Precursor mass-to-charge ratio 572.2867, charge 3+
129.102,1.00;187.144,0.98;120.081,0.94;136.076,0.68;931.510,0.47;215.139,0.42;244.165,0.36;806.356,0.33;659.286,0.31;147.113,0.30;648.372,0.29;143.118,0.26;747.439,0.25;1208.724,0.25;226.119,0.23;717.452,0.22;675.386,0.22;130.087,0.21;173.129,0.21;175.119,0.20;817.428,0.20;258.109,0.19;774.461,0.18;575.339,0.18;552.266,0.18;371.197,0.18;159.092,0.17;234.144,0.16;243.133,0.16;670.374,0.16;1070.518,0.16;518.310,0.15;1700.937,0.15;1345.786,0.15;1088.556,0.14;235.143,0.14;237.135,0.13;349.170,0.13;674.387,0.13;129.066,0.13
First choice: GLPYDVHSLSDGDLAR [0.60]
Precursor neutral mass: 1713.838 Da
Fragment annotation: Imm-Y at 136.076, a2 at 143.118, y1 at 175.119, y10 at 1070.518

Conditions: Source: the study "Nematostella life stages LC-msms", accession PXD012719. In terms of species, the sample is from Nematostella vectensis. Digestion: trypsin. The instrument in this experiment was Q Exactive. Where isotope peaks gave a fragment's charge, it was converted to its singly charged m/z.